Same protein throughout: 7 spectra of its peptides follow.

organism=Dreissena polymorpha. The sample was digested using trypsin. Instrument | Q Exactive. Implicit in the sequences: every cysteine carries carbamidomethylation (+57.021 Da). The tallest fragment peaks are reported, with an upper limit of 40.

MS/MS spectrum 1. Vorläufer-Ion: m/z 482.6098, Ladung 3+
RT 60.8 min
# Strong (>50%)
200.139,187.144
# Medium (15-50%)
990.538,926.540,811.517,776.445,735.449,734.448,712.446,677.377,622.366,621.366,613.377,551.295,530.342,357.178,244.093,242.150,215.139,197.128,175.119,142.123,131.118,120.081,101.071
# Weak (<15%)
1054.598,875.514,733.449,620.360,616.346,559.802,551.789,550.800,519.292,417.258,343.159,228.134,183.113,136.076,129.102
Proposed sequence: ITLQDVVM[Oxidation]LNRK, probability 99%
Interpreted peaks: 187.144 a2, 200.139 LN-28 internal, 215.139 b2, 926.540 y8-64, 776.445 y6, 990.538 y8, 712.446 y6-64, 613.377 y5-64, 677.377 y5, 244.093 QD internal, 197.128 b2-18, 551.295 y9-17^2, 530.342 y4, 357.178 LQD internal, 101.071 imm Q, 242.150 LQ internal, 811.517 y7-64, 129.102 y1-18, 1054.598 y9-64, 559.802 y9^2, 875.514 y7, 550.800 y9-18^2, 417.258 y3, 228.134 LN internal, 616.346 y10^2, 343.159 QDV internal

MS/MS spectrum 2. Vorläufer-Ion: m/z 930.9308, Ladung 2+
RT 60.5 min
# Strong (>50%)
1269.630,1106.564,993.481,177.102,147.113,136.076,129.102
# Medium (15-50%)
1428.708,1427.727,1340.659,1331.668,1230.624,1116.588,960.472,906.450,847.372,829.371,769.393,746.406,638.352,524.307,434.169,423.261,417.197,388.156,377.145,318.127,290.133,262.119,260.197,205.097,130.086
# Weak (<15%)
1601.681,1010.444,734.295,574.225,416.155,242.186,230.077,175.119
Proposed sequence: GFGGDSAYLSHMNTYIK, probability 99%
Interpreted peaks: 993.481 y8, 177.102 a2, 1106.564 y9, 1269.630 y10, 129.102 y1-18, 136.076 imm Y, 147.113 y1, 260.197 y2, 906.450 y7, 205.097 b2, 769.393 y6, 130.086 y1-17, 638.352 y5, 1340.659 y11, 377.145 FGGD internal, 434.169 b5, 423.261 y3, 524.307 y4, 262.119 b3, 1601.681 b15, 230.077 GGD internal, 416.155 b5-18, 574.225 b7-18, 242.186 y2-18
Probable second peptide in the scan: MWVLTNGVVDSRPCVK (2+), giving 318.127 b2, 417.197 b3, 1116.588 y10, 1230.624 y11, 1331.668 y12

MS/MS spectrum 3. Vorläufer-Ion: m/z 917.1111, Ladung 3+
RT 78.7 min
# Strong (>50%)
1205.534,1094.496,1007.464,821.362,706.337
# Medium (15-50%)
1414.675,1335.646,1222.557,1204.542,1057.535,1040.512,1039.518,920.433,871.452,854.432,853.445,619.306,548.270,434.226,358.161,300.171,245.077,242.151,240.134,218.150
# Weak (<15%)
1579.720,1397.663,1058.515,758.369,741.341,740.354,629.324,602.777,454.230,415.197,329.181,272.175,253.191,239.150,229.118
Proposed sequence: QKVDSAELWLDEIQSSVDSANSEAK, probability 99%
Interpreted peaks: 1094.496 y11, 821.362 y8, 1007.464 y10, 1205.534 y12-17, 706.337 y7, 1222.557 y12, 871.452 b8, 358.161 LDE internal, 920.433 y9, 548.270 y5, 854.432 b8-17, 853.445 b8-18, 245.077 DE internal, 1057.535 b9, 1414.675 b12, 434.226 y4, 1040.512 b9-17, 619.306 y6, 300.171 LW internal, 1335.646 y13, 242.151 IQ internal, 240.134 b2-17, 1039.518 b9-18, 218.150 y2, 1204.542 y12-18, 1579.720 y15, 741.341 b7-17, 229.118 LD internal, 415.197 WLD internal, 740.354 b7-18, 758.369 b7, 272.175 LW-28 internal, 1397.663 b12-17, 602.777 y12-18^2, 629.324 b6, 454.230 b4-17, 239.150 b2-18, 329.181 y3-18

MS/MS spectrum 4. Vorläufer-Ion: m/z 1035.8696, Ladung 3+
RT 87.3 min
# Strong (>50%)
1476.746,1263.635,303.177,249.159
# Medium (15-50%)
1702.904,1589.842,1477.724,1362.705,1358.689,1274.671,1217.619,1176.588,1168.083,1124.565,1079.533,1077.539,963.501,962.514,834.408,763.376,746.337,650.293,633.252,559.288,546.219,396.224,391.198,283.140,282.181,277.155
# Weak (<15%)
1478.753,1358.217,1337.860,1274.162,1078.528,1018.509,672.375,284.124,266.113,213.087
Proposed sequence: YINPAIVSPDAFDIINVSVDKALTMDQR, probability 99%
Interpreted peaks: 303.177 y2, 249.159 a2, 1476.746 y13, 1263.635 y11, 282.181 PAI internal, 1124.565 y20^2, 1589.842 y14, 283.140 NPA internal, 1168.083 y21^2, 962.514 y8, 277.155 b2, 1217.619 y22^2, 546.219 PDAFD internal, 391.198 b3, 396.224 INPA internal, 1077.539 y9, 650.293 y5, 1362.705 y12, 763.376 y6, 1702.904 y15, 1274.671 y23^2 13C, 559.288 b5, 834.408 y7, 1358.217 y25^2, 213.087 PD internal, 284.124 PDA internal, 1274.162 y23^2, 672.375 b6

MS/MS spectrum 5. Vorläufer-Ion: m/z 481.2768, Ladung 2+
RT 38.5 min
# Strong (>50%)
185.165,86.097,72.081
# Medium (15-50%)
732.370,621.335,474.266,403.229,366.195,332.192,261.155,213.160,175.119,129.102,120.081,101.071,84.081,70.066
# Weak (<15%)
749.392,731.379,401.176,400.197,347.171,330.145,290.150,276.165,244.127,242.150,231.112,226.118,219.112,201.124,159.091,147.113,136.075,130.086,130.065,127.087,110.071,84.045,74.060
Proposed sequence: VLQFAAANK, probability 99%
Interpreted peaks: 86.097 imm L/I, 185.165 a2, 72.081 imm V, 129.102 y1-18, 120.081 imm F, 101.071 imm Q, 621.335 y6, 84.081 imm K-17, 261.155 y2, 474.266 y5, 213.160 b2, 732.370 y7-17, 403.229 y4, 332.192 y3, 749.392 y7, 147.113 y1, 84.045 imm Q-17, 242.150 LQ internal, 130.086 y1-17, 244.127 y2-17, 290.150 FAA internal, 347.171 QFA internal, 219.112 FA internal

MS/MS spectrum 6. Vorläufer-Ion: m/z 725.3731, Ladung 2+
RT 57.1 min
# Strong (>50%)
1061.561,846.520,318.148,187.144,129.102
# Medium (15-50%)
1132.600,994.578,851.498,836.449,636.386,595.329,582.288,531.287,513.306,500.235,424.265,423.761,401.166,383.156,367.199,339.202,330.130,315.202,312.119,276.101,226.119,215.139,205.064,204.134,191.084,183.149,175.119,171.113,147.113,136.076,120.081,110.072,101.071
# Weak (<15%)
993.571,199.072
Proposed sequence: LGM[Oxidation]APQIQDLYGK, probability 99%
Interpreted peaks: 1061.561 y9, 318.148 b3, 129.102 y1-18, 204.134 y2, 367.199 y3, 136.076 imm Y, 531.287 y9^2, 1132.600 y10, 339.202 PQI internal, 147.113 y1, 836.449 y7, 582.288 PQIQD internal, 101.071 imm Q, 276.101 GM[Oxidation]A internal, 171.113 b2

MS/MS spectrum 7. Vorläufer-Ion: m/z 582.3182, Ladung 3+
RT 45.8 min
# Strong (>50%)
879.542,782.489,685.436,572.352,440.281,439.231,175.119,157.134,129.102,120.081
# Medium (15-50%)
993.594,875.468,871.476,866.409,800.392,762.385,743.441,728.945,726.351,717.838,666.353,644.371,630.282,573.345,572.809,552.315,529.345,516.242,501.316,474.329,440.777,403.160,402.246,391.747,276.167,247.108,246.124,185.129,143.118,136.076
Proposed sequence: ALM[Oxidation]YEKNPPLAVVQR, probability 99%
Interpreted peaks: 572.352 y5, 782.489 y7, 879.542 y8, 175.119 y1, 157.134 a2, 685.436 y6, 501.316 y4, 136.076 imm Y, 185.129 b2, 866.409 b7, 402.246 y3, 993.594 y9, 391.747 y7^2

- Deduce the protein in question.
  Ras GTPase-activating-like protein IQGAP1 (DPMN_106592, A0A9D4K591).